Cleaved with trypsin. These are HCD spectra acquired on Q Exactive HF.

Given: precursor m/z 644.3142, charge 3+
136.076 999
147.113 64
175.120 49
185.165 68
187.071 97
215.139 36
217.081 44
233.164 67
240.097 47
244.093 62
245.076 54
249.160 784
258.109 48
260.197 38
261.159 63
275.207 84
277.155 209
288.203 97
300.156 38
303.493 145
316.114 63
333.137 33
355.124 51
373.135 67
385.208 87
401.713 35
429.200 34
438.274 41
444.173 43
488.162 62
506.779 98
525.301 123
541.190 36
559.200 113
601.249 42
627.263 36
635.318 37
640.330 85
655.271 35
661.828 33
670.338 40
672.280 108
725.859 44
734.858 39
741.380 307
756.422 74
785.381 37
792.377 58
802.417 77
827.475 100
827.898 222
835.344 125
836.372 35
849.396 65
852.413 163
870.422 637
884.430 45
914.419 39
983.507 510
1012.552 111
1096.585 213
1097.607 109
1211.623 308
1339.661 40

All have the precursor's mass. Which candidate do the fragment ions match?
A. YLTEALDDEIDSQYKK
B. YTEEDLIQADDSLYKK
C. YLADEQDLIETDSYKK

C fits best.

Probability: 99%
Identified fragments: {"136.076": "immonium Y", "249.160": "a2", "870.422": "y7", "983.507": "y8", "1211.623": "y10", "741.380": "y6", "827.898": "y14++", "1096.585": "y9", "277.155": "b2", "852.413": "y7-H2O", "835.344": "b7", "525.301": "y4", "187.071": "internal AD", "640.330": "y5", "275.207": "y2", "373.135": "internal DEQ", "147.113": "y1", "316.114": "internal ADE", "488.162": "internal DEQD", "244.093": "internal QD", "792.377": "y13++", "245.076": "internal DE", "355.124": "internal DEQ-H2O", "258.109": "internal EQ", "240.097": "internal EQ-H2O", "884.430": "y15++", "217.081": "internal TD", "725.859": "y12-H2O++", "444.173": "internal ADEQ", "438.274": "y3", "1339.661": "y11", "670.338": "y11++", "734.858": "y12++", "300.156": "internal LAD", "429.200": "internal LADE", "661.828": "y11-NH3++"}